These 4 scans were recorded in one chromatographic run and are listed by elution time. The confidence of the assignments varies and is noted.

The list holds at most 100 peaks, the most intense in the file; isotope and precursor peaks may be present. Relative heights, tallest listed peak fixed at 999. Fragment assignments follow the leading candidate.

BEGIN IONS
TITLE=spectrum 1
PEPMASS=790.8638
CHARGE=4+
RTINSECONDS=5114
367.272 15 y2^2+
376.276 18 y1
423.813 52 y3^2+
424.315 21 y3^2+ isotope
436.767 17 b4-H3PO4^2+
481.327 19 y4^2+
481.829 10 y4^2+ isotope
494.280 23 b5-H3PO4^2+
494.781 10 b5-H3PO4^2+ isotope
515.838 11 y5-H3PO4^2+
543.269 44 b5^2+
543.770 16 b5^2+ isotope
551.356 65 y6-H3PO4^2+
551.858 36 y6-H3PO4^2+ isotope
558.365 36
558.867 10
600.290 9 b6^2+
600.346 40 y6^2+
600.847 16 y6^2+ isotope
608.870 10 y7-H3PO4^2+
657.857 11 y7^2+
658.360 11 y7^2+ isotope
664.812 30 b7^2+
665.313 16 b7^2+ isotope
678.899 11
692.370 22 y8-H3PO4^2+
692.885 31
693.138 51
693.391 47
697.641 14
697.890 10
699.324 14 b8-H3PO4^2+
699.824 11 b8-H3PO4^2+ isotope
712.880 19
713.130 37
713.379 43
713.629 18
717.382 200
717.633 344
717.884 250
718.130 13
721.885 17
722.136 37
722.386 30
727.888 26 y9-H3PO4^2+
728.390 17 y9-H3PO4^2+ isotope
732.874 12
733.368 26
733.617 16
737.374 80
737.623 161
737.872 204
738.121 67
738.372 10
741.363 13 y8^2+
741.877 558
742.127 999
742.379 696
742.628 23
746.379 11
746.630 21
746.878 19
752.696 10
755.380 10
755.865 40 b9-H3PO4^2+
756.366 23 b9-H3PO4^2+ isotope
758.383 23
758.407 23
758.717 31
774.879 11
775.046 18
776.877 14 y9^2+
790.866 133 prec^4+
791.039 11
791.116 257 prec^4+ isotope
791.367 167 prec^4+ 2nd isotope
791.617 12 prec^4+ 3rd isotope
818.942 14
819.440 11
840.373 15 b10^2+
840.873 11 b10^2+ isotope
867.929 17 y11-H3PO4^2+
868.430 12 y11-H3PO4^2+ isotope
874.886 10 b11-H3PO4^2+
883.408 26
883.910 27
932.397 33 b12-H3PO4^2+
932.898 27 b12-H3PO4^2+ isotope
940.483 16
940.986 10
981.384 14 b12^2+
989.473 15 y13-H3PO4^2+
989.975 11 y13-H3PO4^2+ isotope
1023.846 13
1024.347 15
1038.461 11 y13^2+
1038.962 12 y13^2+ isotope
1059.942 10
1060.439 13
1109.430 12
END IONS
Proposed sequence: (tmt)-S(ph)EK(tmt)SDNES(ph)IAS(ph)DAS(ph)DIK(tmt)K(tmt)
Confidence in the match: low, 45%
Alternative assignments: (tmt)-SEK(tmt)S(ph)DNES(ph)IAS(ph)DAS(ph)DIK(tmt)K(tmt) (low, 40%)
From protein: RanBD1 domain-containing protein (PF3D7_0404300, Q8I1Y6)
Taxon: Plasmodium falciparum

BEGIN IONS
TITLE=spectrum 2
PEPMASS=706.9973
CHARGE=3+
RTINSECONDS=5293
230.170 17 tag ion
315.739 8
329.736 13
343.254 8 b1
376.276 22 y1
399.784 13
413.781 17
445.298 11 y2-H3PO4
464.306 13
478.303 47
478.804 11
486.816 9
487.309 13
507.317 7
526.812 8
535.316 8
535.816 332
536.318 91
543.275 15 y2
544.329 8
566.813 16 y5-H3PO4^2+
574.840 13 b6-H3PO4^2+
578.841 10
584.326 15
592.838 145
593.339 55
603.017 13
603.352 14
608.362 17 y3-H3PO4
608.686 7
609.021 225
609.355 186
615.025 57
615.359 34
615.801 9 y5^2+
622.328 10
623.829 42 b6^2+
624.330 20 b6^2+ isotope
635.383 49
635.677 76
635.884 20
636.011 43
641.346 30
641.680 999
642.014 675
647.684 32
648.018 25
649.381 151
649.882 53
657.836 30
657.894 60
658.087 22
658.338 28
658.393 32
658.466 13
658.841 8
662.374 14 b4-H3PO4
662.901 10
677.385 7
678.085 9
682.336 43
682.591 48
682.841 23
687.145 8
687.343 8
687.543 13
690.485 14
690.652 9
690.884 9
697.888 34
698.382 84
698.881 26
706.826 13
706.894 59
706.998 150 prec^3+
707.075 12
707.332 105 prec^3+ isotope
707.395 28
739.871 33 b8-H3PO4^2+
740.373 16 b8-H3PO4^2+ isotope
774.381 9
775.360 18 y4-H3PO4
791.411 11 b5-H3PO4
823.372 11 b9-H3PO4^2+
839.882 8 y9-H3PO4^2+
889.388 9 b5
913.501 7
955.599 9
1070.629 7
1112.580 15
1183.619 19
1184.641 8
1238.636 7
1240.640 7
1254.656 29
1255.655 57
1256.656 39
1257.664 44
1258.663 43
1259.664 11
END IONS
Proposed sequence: (tmt)-ISYS(ph)EK(tmt)S(ph)YS(ph)K(tmt)
Confidence in the match: low, 50%
Alternative assignments: (tmt)-IS(ph)YSEK(tmt)S(ph)YS(ph)K(tmt) (very low, 35%)
From protein: acetate--CoA ligase (PF3D7_0627800, C6KTB4)
Taxon: Plasmodium falciparum

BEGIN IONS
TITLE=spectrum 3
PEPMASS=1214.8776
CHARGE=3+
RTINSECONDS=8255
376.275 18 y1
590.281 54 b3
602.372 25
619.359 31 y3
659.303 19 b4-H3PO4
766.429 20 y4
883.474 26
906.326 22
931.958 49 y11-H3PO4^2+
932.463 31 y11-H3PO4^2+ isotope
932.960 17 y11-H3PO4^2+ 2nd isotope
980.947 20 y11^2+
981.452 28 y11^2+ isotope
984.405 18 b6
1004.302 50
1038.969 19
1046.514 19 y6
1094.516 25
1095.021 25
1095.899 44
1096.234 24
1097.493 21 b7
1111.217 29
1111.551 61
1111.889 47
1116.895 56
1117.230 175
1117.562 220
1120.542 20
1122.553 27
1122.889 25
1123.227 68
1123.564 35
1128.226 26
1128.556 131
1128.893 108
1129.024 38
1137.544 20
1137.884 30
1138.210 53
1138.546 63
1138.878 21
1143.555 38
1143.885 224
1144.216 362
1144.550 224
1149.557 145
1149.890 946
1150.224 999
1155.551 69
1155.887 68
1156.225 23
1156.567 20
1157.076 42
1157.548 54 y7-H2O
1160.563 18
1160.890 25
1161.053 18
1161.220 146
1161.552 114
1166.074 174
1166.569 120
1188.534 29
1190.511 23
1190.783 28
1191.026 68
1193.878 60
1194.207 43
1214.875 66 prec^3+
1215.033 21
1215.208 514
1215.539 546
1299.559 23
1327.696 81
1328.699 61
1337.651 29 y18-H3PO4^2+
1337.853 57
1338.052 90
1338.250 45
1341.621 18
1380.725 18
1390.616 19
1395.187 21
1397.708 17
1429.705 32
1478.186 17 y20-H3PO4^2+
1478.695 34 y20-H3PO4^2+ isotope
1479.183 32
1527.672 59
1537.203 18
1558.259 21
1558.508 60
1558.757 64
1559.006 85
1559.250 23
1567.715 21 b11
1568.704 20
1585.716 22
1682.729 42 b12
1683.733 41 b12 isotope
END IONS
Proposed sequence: (tmt)-NMDS(ph)NLLQNEVDM(ox)K(tmt)S(ph)NES(ph)LFNEK(tmt)
Confidence in the match: fairly high, 85%
Alternative assignments: none
Error: +1.9 ppm
Explained intensity: 8%
From protein: Transcriptional coactivator ADA2 (PF3D7_1014600, Q8IJP9)
Taxon: Plasmodium falciparum
Order taken from the database: N1-D3, S4-L6, Q8-V11, M13-E17, S18-L19, N21-E22

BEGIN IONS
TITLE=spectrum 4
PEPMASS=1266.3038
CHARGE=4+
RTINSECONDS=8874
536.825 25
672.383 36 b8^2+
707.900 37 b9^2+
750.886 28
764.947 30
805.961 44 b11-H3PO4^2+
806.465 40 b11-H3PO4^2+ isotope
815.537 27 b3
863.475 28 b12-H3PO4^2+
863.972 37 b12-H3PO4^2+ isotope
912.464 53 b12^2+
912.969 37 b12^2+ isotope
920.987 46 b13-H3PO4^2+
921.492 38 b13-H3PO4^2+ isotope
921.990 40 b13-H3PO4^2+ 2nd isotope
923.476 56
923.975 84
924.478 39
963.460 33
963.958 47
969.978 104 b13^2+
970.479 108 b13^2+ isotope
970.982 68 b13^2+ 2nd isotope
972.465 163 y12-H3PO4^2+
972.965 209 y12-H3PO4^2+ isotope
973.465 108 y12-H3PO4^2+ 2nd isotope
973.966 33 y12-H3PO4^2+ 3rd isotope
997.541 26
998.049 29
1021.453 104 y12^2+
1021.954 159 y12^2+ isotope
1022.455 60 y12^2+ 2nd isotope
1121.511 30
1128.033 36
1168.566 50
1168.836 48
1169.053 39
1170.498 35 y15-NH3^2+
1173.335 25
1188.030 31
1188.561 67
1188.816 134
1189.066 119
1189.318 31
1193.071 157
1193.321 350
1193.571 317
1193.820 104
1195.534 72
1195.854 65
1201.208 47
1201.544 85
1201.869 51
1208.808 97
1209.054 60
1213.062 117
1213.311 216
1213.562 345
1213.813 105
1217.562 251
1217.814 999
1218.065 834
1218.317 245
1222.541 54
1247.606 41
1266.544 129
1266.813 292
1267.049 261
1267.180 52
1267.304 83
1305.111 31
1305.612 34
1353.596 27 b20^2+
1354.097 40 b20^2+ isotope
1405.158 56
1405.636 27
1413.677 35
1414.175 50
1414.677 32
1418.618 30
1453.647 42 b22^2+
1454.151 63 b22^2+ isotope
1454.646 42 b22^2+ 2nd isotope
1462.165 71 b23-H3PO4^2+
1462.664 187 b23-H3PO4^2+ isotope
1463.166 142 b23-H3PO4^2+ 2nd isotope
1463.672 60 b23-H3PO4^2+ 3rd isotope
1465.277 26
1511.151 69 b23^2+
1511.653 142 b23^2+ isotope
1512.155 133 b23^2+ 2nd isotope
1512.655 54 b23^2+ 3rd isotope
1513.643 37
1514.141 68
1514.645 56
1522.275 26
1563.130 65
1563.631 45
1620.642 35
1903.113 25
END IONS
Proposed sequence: (tmt)-LK(tmt)DEGNVEALT(ph)DDGEEGS(ph)IDEADPYS(ph)DYFSS(ph)DSK(tmt)K(tmt)
Confidence in the match: very low, 30%
Alternative assignments: (tmt)-LK(tmt)DEGNVEALT(ph)DDGEEGS(ph)IDEADPYS(ph)DYFS(ph)SDSK(tmt)K(tmt) (very low, 25%); (tmt)-LK(tmt)DEGNVEALT(ph)DDGEEGS(ph)IDEADPYS(ph)DYFSSDS(ph)K(tmt)K(tmt) (very low, 25%)
From protein: P-type Ca(2+) transporter (PF3D7_0106300, Q76NN8)
Taxon: Plasmodium falciparum

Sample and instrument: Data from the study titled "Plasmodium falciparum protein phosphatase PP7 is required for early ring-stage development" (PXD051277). Origin (species): Plasmodium falciparum 3D7. Conditions of this sample: strain: 3D7 DiCre PP7-HA:loxP; material: schizonts (saponin-lysed parasite pellet); medium: RPMI 1640 with Albumax II in human erythrocytes; extract: SMOAC phosphopeptide enrichment, basic reversed-phase fractionation; tmt channels: vehicle (DMSO) vs rapamycin-induced PP7 disruption, 5 each; fraction: fraction 4. Proteins were proteolysed with trypsin. Fragment spectra were generated by CID and measured on Orbitrap Eclipse.